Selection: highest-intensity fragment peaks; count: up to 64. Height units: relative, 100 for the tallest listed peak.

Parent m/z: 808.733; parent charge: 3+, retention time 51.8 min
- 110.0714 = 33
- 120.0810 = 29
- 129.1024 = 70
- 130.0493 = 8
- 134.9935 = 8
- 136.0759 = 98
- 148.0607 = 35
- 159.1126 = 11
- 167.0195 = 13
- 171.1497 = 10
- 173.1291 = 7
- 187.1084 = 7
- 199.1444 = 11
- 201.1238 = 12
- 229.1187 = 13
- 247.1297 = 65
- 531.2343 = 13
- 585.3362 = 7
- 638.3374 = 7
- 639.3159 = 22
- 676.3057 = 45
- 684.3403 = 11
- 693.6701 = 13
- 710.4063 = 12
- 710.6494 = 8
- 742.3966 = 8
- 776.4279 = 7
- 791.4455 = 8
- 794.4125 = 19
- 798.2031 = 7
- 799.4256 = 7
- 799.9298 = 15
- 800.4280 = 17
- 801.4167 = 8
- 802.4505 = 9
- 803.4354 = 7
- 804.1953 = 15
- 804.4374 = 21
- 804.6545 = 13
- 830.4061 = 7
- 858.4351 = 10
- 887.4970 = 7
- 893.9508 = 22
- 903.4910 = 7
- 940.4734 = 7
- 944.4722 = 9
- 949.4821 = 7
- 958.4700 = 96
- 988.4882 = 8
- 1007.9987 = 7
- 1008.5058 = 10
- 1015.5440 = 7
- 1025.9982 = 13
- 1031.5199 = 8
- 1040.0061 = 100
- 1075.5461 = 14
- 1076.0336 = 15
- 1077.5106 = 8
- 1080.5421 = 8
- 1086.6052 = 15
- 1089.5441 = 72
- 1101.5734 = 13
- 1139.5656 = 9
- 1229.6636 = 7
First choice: FQERDPSKIKWGDAGAEYVVE [99%]
PTMs: none | Formula: C109H162N28O35 | Monoisotopic mass: 2423.1757 Da | Share of listed intensity explained: 55% | Bond coverage: 11 of 20 | Taxon: Homo sapiens | Precursor neutral mass: 2423.177 Da
Fragment assignments: [(1040.0061, "b18^2"), (136.0759, "immonium Y"), (958.4700, "b17^2"), (1089.5441, "b19^2"), (247.1297, "y2"), (676.3057, "b5"), (148.0607, "y1"), (120.0810, "immonium F"), (893.9508, "b16^2"), (794.4125, "b13^2"), (229.1187, "y2-18"), (1101.5734, "b9"), (199.1444, "int(VV)"), (171.1497, "int(VV-28)"), (858.4351, "b15^2"), (130.0493, "y1-18"), (1080.5421, "b19-18^2"), (988.4882, "b8"), (1229.6636, "b10")]

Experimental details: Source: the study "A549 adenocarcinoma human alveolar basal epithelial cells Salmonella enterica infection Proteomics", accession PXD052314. Species in the dataset: Escherichia coli and Homo sapiens. Sample conditions: strain: A549; material: cells. The samples were not digested with a protease. Setup: Orbitrap Exploris 480, HCD.